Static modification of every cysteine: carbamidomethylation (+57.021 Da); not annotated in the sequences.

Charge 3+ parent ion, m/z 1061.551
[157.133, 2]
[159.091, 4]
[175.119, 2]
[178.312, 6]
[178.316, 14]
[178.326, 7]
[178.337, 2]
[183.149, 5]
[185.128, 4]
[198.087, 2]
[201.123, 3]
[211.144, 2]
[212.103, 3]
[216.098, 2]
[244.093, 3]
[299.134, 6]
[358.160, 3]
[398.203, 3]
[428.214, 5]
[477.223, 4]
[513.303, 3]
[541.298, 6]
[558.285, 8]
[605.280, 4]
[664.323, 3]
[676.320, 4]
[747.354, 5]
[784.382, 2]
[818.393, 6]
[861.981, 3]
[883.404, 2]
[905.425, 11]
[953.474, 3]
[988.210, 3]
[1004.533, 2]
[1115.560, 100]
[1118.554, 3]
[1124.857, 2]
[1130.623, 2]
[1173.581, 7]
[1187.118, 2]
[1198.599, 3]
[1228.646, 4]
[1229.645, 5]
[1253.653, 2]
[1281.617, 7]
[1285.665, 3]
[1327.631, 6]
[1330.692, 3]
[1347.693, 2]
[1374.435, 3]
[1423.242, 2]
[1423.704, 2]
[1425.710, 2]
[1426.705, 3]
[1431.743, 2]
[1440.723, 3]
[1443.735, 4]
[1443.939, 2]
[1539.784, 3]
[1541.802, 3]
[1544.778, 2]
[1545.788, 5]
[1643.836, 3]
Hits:
1) AIENIENSVLDELVVTNTIPLSAAAQACAR	99%
Molecular formula: C135H228N38O48S; Bond coverage: 19 of 29; Neutral mass: 3181.631 Da; Order not fixed by the main ion series: A1-I2, E3-N4, E6-N7, S8-D11, N17-T18, P20-L21, A27-A29
Labelled peaks: y1 +R (175.119) | y4 +ACA (477.223) | y5 +Q (605.280) | y6 +A (676.320) | y7 +A (747.354) | y8 +A (818.393) | y9 +S (905.425) | y11 +PL (1115.560) | y11^2 (558.285) | y12 +I (1228.646) | y14 +NT (1443.735) | y15 +T (1544.778) | b2 +AI (185.128) | b4 +EN (428.214) | b5 +I (541.298) | b7 +EN (784.382) | b11 (1198.599) | b12 +E (1327.631) | b13 +L (1440.723) | b14 +V (1539.784) | y14-NH3 (1426.705) | b13-NH3 (1423.704) | a2 (157.133) | a5 (513.303) | int. IP-CO (183.149) | int. TN-H2O (198.087) | int. VT (201.123) | int. IP (211.144) | int. TN (216.098) | int. EN (244.093) | int. LDE (358.160) | y12 M+1 (1229.645)

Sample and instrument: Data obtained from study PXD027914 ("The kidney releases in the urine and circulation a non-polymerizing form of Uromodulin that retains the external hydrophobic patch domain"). Sample conditions: organism: Homo sapiens; method: Orbitrap Fusion Lumos, trypsin digest, EThcD. Protein digestion was performed with trypsin. The spectra were recorded with HCD fragmentation.